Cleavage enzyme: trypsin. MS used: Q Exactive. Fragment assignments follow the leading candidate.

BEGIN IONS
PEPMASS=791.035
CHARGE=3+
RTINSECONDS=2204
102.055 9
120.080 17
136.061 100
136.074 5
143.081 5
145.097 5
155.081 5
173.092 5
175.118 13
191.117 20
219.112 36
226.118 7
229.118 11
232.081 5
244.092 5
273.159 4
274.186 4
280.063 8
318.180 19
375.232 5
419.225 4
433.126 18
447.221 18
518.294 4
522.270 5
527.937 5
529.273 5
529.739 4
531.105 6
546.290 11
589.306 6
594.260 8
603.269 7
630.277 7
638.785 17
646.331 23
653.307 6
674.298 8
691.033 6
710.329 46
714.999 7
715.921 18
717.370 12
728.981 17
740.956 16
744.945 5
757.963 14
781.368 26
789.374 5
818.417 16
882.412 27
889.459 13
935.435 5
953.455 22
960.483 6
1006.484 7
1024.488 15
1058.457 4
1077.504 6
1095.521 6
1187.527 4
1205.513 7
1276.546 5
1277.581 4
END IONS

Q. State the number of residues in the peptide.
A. Residues: 23.

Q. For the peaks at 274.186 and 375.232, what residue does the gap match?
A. They sit 101.046 apart, and that matches threonine (T) (residue mass 101.048).

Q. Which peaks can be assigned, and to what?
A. 102.055 immonium E, 120.080 immonium F, 143.081 int. AA, 145.097 int. AT-CO, 155.081 int. AT-H2O, 173.092 int. AT, 175.118 y1, 191.117 a2, 219.112 b2, 229.118 int. VE, 244.092 int. NE, 274.186 y2, 318.180 b3, 375.232 y3, 419.225 a4, 447.221 b4, 518.294 a5, 522.270 y4, 546.290 b5, 589.306 y5-CH4SO, 646.331 y6-CH4SO, 653.307 y5, 710.329 y6, 717.370 y7-CH4SO, 781.368 y7, 789.374 b7, 818.417 y8-CH4SO, 882.412 y8, 935.435 y9-H2O, 953.455 y9, 960.483 y10-CH4SO, 1006.484 y10-H2O, 1024.488 y10, 1077.504 y11-H2O, 1095.521 y11, 1277.581 y13-H2O

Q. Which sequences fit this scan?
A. AFVEVNEEGTEAAAATAGMM(ox)TVR, 90% / AFVEVNEEGTEAAAATAGM(ox)MTVR, 5%
Localization is not certain.

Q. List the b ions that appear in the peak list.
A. b2, b3, b4, b5 and b7.

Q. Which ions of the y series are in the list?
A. y1, y2, y3, y4, y5, y6, y7, y8, y9, y10 and y11.

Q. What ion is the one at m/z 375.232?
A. m/z 375.232, ion y3, the last 3 residues (TVR), charge 1+.